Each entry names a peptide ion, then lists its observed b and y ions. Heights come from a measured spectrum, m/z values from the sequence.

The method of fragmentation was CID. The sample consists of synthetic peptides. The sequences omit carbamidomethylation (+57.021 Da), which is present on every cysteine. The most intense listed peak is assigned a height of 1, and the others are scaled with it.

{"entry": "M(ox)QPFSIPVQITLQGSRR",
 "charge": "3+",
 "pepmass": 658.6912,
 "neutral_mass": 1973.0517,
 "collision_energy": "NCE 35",
 "peak_list": [[238.14,0.01,"y4 2+"],[276.10,0.06,"b2"],[302.17,0.01,"y5 2+"],[331.22,0.01,"y2"],[373.15,0.01,"b3"],[409.24,0.01,"y7 2+"],[418.25,0.01,"y3"],[465.78,0.01,"y8 2+"],[475.27,0.01,"y4"],[520.22,0.01,"b4"],[579.34,0.01,"y10 2+"],[607.25,0.01,"b5"],[627.87,0.04,"y11 2+"],[684.41,0.02,"y12 2+"],[716.42,0.01,"y6"],[720.34,0.01,"b6"],[727.93,0.05,"y13 2+"],[801.46,0.03,"y14 2+"],[817.39,0.01,"b7"],[817.46,0.01,"y7"],[849.99,1.00,"y15 2+"],[900.48,0.01,"b16 2+"],[914.02,0.01,"y16 2+"],[916.46,0.01,"b8"],[930.55,0.01,"y8"],[1044.52,0.01,"b9"],[1058.61,0.01,"y9"],[1157.60,0.01,"b10"],[1254.73,0.01,"y11"]]}

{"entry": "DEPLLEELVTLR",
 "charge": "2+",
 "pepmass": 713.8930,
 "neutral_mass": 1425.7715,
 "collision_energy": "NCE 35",
 "peak_list": [[245.08,0.01,"b2"],[288.20,0.03,"y2"],[342.13,0.01,"b3"],[389.25,0.19,"y3"],[430.25,0.01,"y7 2+"],[455.21,0.03,"b4"],[486.79,0.01,"y8 2+"],[488.32,0.14,"y4"],[543.33,0.01,"y9 2+"],[568.30,0.08,"b5"],[591.86,1.00,"y10 2+"],[601.40,0.04,"y5"],[656.38,0.01,"y11 2+"],[697.34,0.05,"b6"],[730.45,0.08,"y6"],[826.38,0.03,"b7"],[859.49,0.18,"y7"],[939.47,0.11,"b8"],[972.57,0.08,"y8"],[1038.54,0.19,"b9"],[1085.66,0.01,"y9"],[1139.58,0.04,"b10"],[1182.71,0.05,"y10"],[1252.67,0.01,"b11"]]}

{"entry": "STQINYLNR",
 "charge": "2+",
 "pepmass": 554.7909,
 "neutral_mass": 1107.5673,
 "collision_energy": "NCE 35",
 "peak_list": [[175.12,0.04,"y1"],[189.09,0.05,"b2"],[283.16,0.01,"y4 2+"],[289.16,0.36,"y2"],[317.15,0.25,"b3"],[340.18,0.01,"y5 2+"],[402.25,0.54,"y3"],[430.23,0.38,"b4"],[460.75,0.92,"y7 2+"],[511.27,0.06,"y8 2+"],[544.27,0.13,"b5"],[565.31,0.31,"y4"],[679.35,1.00,"y5"],[707.34,0.14,"b6"],[792.44,0.62,"y6"],[820.42,0.14,"b7"],[920.49,0.20,"y7"],[934.46,0.06,"b8"]]}

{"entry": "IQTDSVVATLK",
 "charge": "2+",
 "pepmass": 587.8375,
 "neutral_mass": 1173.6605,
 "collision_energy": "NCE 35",
 "peak_list": [[242.15,0.24,"b2"],[260.20,0.02,"y2"],[266.18,0.01,"y5 2+"],[343.20,0.04,"b3"],[359.23,0.01,"y7 2+"],[361.24,0.04,"y3"],[432.28,0.05,"y4"],[458.22,0.04,"b4"],[467.27,0.01,"y9 2+"],[531.30,0.15,"y10 2+"],[531.35,0.15,"y5"],[545.26,0.01,"b5"],[630.42,0.03,"y6"],[644.33,0.01,"b6"],[717.45,0.05,"y7"],[743.39,0.01,"b7"],[814.43,0.02,"b8"],[832.48,0.12,"y8"],[915.48,0.04,"b9"],[933.53,1.00,"y9"],[1028.56,0.01,"b10"],[1061.58,0.01,"y10"]]}

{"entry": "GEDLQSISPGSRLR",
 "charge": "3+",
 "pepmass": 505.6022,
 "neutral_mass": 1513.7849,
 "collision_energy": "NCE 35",
 "peak_list": [[175.12,0.01,"y1"],[187.07,0.07,"b2"],[266.17,0.01,"y4 2+"],[288.20,0.01,"y2"],[294.68,0.01,"y5 2+"],[302.10,0.09,"b3"],[343.21,0.08,"y6 2+"],[386.72,0.32,"y7 2+"],[415.18,0.11,"b4"],[443.27,0.19,"y8 2+"],[486.78,0.41,"y9 2+"],[531.34,0.01,"y4"],[543.24,0.10,"b5"],[550.81,0.38,"y10 2+"],[588.36,0.01,"y5"],[607.35,0.12,"y11 2+"],[614.30,0.01,"b12 2+"],[630.27,0.03,"b6"],[664.87,1.00,"y12 2+"],[670.84,0.01,"b13 2+"],[685.41,0.01,"y6"],[729.39,0.01,"y13 2+"],[743.36,0.04,"b7"],[772.44,0.01,"y7"],[830.39,0.01,"b8"],[927.44,0.01,"b9"],[984.46,0.01,"b10"],[1071.50,0.01,"b11"]]}

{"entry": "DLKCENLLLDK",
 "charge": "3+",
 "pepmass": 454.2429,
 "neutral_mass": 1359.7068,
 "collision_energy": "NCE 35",
 "peak_list": [[131.57,0.01,"y2 2+"],[147.11,0.03,"y1"],[179.11,0.01,"b3 2+"],[188.12,0.01,"y3 2+"],[229.12,0.20,"b2"],[244.66,0.08,"y4 2+"],[259.13,0.01,"b4 2+"],[262.14,0.07,"y2"],[301.20,0.04,"y5 2+"],[323.65,0.03,"b5 2+"],[357.21,0.04,"b3"],[358.22,0.03,"y6 2+"],[375.22,0.92,"y3"],[380.67,0.22,"b6 2+"],[437.21,0.66,"b7 2+"],[488.31,0.88,"y4"],[493.75,0.24,"b8 2+"],[502.76,0.03,"y8 2+"],[517.24,0.03,"b4"],[550.29,0.06,"b9 2+"],[566.81,1.00,"y9 2+"],[601.39,0.16,"y5"],[607.81,0.03,"b10 2+"],[623.35,0.07,"y10 2+"],[646.29,0.03,"b5"],[715.43,0.04,"y6"],[760.33,0.16,"b6"],[873.41,0.11,"b7"],[986.50,0.01,"b8"],[1004.51,0.01,"y8"]]}

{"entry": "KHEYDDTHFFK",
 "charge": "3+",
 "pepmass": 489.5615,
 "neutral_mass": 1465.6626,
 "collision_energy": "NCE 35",
 "peak_list": [[147.11,0.01,"y1"],[198.11,0.01,"b3 2+"],[221.13,0.01,"y3 2+"],[266.16,0.01,"b2"],[289.66,0.04,"y4 2+"],[294.18,0.02,"y2"],[337.15,0.01,"b5 2+"],[340.18,0.24,"y5 2+"],[394.66,0.01,"b6 2+"],[395.20,0.02,"b3"],[397.70,0.11,"y6 2+"],[441.25,0.09,"y3"],[445.19,0.04,"b7 2+"],[455.21,0.03,"y7 2+"],[513.72,0.02,"b8 2+"],[536.74,0.03,"y8 2+"],[558.27,0.01,"b4"],[578.31,0.04,"y4"],[587.25,0.04,"b9 2+"],[601.26,0.08,"y9 2+"],[660.79,0.11,"b10 2+"],[669.79,1.00,"y10 2+"],[673.29,0.03,"b5"],[679.36,0.03,"y5"],[788.32,0.09,"b6"],[794.38,0.01,"y6"],[889.37,0.01,"b7"],[909.41,0.01,"y7"],[1026.43,0.01,"b8"],[1072.47,0.02,"y8"],[1201.52,0.01,"y9"]]}